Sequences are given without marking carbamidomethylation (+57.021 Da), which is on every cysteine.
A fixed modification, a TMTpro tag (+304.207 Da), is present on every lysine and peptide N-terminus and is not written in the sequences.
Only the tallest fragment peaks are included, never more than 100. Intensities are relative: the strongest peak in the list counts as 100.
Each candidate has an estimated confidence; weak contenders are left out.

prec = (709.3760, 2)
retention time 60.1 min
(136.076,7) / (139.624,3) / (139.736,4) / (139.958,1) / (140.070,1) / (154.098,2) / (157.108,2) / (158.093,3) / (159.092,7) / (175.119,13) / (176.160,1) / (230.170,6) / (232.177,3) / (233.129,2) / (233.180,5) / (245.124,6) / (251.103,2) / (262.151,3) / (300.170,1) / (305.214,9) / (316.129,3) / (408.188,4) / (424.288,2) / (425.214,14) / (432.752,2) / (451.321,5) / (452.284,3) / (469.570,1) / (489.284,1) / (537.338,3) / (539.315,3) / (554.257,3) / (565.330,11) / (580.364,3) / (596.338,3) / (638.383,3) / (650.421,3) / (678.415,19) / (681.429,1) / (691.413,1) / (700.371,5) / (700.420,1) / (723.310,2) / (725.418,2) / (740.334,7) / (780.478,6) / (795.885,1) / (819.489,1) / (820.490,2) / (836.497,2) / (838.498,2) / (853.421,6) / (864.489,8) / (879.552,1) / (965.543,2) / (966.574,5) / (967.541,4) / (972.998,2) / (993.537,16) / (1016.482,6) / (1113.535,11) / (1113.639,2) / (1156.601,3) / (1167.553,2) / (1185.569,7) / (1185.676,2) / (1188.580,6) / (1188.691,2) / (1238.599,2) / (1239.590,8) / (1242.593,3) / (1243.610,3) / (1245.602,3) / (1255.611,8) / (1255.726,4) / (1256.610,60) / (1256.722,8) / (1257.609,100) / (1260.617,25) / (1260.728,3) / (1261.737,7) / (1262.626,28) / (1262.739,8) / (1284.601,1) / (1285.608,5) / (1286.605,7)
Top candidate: PYIWEYSR - 0.99
Molecular formula: C62[13C]7H97N13[15N]2O17; Calculated mass: 1416.7362 Da; Bond coverage: 7 of 7; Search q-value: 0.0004; Protein match: Bifunctional glutamate/proline--tRNA ligase (Eprs1, Q8CGC7); Position in protein: 418-425; Protein's organism: Mus musculus; Measured neutral mass: 1416.737 Da; Residues whose order the peaks leave open: none
Annotation: 678.42 is b3 | 993.54 is b5 | 425.21 is y3 | 175.12 is y1 | 565.33 is b2 | 305.21 is intact tag | 864.49 is b4 | 740.33 is y5 | 159.09 is imm W | 136.08 is imm Y | 853.42 is y6 | 1016.48 is y7 | 245.12 is y2-NH3 | 700.37 is p-H2O²⁺ | 408.19 is y3-NH3 | 650.42 is a3 | 158.09 is y1-NH3 | 1156.60 is b6 | 537.34 is a2 | 262.15 is y2 | 554.26 is y4 | 157.11 is y1-H2O | 723.31 is y5-NH3 | 965.54 is a5 | 836.50 is a4

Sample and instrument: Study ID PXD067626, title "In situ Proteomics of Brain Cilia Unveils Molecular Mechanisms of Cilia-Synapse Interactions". Sample species: Mus musculus. Proximity biotinylation with an Arl13b-TurboID knock-in mouse was used to map the proteome of primary cilia in brain and compare it with kidney cilia. Streptavidin-enriched biotinylated proteins from TurboID and control tissues were quantified by multiplexed TMTpro proteomics after high-pH fractionation. The sample: extract: streptavidin-enriched biotinylated proteins; fraction: fraction 8. Enzymatic digestion was performed using trypsin. The data were collected using HCD fragmentation.